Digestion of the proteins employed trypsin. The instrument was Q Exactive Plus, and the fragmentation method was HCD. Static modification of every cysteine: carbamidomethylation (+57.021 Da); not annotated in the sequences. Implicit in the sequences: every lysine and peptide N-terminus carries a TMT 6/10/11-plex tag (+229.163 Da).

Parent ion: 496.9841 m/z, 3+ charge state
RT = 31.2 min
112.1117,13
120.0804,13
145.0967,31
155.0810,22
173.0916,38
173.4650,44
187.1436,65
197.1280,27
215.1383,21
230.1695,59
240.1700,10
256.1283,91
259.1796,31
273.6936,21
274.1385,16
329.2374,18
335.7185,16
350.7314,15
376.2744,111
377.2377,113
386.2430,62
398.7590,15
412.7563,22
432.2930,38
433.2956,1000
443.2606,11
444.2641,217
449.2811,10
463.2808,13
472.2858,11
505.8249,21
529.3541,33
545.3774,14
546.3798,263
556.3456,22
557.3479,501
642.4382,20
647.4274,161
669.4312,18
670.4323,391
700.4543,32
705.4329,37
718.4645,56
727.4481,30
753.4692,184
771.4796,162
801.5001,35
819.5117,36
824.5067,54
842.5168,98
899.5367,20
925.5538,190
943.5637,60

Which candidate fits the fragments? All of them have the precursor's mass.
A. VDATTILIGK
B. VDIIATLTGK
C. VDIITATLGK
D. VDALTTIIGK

Candidate C: VDIITATLGK.

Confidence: very high
Marked peaks: 376.2744 [y(1)], 433.2956 [y(2)], 546.3798 [y(3)], 273.6936 [y(3)²⁺], 647.4274 [y(4)], 718.4645 [y(5)], 819.5117 [y(6)], 329.2374 [b(1)], 444.2641 [b(2)], 557.3479 [b(3)], 670.4323 [b(4)], 771.4796 [b(5)], 842.5168 [b(6)], 943.5637 [b(7)], 700.4543 [y(5)-H2O], 350.7314 [y(5)-H2O²⁺], 801.5001 [y(6)-H2O], 753.4692 [b(5)-H2O], 824.5067 [b(6)-H2O], 925.5538 [b(7)-H2O], 529.3541 [a(3)], 642.4382 [a(4)], 145.0967 [int. TA-CO], 155.0810 [int. TA-H2O], 173.0916 [int. TA], 187.1436 [int. IT-CO], 197.1280 [int. IT-H2O], 215.1383 [int. IT], 256.1283 [int. TAT-H2O], 274.1385 [int. TAT], 230.1695 [intact tag]